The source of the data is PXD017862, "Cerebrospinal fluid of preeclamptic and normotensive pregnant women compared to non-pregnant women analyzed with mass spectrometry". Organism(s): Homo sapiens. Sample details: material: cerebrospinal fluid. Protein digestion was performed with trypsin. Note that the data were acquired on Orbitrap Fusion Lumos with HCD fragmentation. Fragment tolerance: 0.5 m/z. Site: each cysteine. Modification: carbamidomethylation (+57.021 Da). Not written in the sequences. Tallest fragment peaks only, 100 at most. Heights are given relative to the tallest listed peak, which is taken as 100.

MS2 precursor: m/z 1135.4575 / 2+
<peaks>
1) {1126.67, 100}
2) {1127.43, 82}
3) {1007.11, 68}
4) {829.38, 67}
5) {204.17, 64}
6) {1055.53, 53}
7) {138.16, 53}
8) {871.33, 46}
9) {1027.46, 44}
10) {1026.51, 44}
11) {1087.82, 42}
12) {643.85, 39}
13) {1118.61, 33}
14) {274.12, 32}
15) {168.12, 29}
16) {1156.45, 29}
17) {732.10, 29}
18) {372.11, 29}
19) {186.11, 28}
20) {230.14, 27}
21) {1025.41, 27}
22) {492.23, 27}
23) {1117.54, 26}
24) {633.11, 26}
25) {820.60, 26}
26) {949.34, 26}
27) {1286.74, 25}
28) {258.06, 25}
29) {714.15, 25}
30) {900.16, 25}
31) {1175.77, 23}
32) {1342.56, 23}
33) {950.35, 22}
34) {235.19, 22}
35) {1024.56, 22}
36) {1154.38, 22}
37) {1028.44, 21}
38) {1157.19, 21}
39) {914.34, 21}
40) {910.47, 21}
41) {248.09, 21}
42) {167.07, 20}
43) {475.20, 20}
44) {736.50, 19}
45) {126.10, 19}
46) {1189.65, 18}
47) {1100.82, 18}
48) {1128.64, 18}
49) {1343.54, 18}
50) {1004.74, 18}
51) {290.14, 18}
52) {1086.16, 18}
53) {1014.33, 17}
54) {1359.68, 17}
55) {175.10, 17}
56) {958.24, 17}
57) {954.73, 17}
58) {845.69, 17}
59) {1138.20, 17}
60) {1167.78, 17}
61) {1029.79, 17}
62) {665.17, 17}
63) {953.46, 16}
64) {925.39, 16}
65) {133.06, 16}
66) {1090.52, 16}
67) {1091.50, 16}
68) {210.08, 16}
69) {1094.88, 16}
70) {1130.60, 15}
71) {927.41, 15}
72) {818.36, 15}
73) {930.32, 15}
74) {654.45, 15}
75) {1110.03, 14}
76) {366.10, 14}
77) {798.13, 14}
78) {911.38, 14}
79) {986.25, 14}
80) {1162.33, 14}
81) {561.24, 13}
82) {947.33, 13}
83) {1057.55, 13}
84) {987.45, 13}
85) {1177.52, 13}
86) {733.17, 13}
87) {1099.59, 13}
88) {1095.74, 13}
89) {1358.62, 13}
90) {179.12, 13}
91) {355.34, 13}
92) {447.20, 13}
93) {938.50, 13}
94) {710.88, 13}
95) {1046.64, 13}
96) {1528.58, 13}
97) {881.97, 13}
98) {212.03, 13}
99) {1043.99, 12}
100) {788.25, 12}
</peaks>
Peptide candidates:
1. CPPHSYSVWEGATSCTCDR (near certain)
Mods: only the fixed ones
Monoisotopic mass: 2268.8987 Da
Intensity explained: 28%
Backbone bonds with an ion: 12 of 18
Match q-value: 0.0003
Species: Homo sapiens
Fragment assignments:
  133.06 a1
  175.10 y1
  230.14 a2
  258.06 b2
  290.14 y2
  355.34 b3
  492.23 b4
  561.24 b5-H2O
  798.13 y6
  829.38 b7
  910.47 b8-H2O
  911.38 b8-H2O+i
  953.46 y8-NH3
  1007.11 y17(2+)
  1027.46 y9
  1028.44 y9+i
  1055.53 y18(2+)
  1126.67 prec-H2O(2+)
  1156.45 y10
  1342.56 y11
  1343.54 y11+i
  1528.58 y13